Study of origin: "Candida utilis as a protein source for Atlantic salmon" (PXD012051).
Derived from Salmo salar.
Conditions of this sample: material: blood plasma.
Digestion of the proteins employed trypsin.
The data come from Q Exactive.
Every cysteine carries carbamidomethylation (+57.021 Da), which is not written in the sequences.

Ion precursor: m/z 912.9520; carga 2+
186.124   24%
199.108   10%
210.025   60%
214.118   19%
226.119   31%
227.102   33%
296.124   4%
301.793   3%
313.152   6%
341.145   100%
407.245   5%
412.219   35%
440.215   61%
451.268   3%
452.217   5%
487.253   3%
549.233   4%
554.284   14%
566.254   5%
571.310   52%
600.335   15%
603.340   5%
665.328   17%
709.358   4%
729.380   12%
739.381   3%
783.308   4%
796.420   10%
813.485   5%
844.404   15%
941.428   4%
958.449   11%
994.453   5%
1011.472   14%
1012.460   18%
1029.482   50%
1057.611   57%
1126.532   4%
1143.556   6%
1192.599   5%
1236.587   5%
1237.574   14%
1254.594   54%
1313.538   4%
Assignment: KTQELEDNAPQPENVL - 99%
Modifications: none
Theoretical neutral mass: 1823.8901 Da
Precursor mass error: -0.4 ppm
Backbone bonds with an ion: 8 of 15
Source protein: Leucine-rich repeat-containing protein DDB_G0290503 isoform X1 (LOC106569441, A0ABM3CUI0)
Species: Salmo salar
Observed mass: 1823.889 Da
Termini: one end was not made by the enzyme
Stretches of unproven order: K1-E4, P12-L16
Fragment matches:
186.124   24% [?]
199.108   10% [?]
210.025   60% [?]
214.118   19% [?]
226.119   31% [?]
227.102   33% [?]
296.124   4% [?]
301.793   3% [?]
313.152   6% [?]
341.145   100% [int PEN]
407.245   5% [?]
412.219   35% [?]
440.215   61% [int PENV]
451.268   3% [?]
452.217   5% [int PQPE]
487.253   3% [b4]
549.233   4% [?]
554.284   14% [y5-NH3]
566.254   5% [int PQPEN]
571.310   52% [y5]
600.335   15% [b5]
603.340   5% [?]
665.328   17% [int PQPENV]
709.358   4% [?]
729.380   12% [b6]
739.381   3% [?]
783.308   4% [?]
796.420   10% [y7]
813.485   5% [?]
844.404   15% [b7]
941.428   4% [b8-NH3]
958.449   11% [b8]
994.453   5% [?]
1011.472   14% [b9-H2O]
1012.460   18% [b9-NH3]
1029.482   50% [b9]
1057.611   57% [?]
1126.532   4% [b10]
1143.556   6% [?]
1192.599   5% [?]
1236.587   5% [b11-H2O]
1237.574   14% [b11-NH3]
1254.594   54% [b11]
1313.538   4% [?]